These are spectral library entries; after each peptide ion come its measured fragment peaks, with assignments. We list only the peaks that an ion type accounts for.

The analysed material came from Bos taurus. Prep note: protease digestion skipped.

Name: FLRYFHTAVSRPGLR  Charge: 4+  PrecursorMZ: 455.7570
956.559 ... 100 [y9]
1819.998 ... 82 [parent]
836.452 ... 58 [a6]
855.511 ... 52 [y8]
699.396 ... 24 [a5]
1672.927 ... 23 [y14]
1093.618 ... 23 [y10]
727.390 ... 20 [b5]
864.448 ... 18 [b6]
1075.606 ... 18 [y10-H2O]
110.071 ... 16 [Imm-H]
784.474 ... 16 [y7]
120.080 ... 16 [Imm-F]
1559.844 ... 15 [y13]
442.275 ... 13 [y4]
1655.912 ... 12 [y14-NH3]
1542.826 ... 11 [y13-NH3]
451.503 ... 10 [parent-NH3++++]
938.552 ... 8 [y9-H2O]
668.381 ... 7 [y6-NH3]
175.118 ... 6 [y1]
947.483 ... 5 [b7-H2O]
580.323 ... 5 [b4]
417.259 ... 4 [b3]
1403.760 ... 4 [y12]
451.754 ... 4 [parent-NH3++++ 13C]
767.451 ... 4 [y7-NH3]
136.075 ... 4 [Imm-Y]
483.251 ... 4 [b7++]
685.409 ... 4 [y6]
233.163 ... 4 [a2]
1240.674 ... 3 [y11]
Confidence: near certain, 99%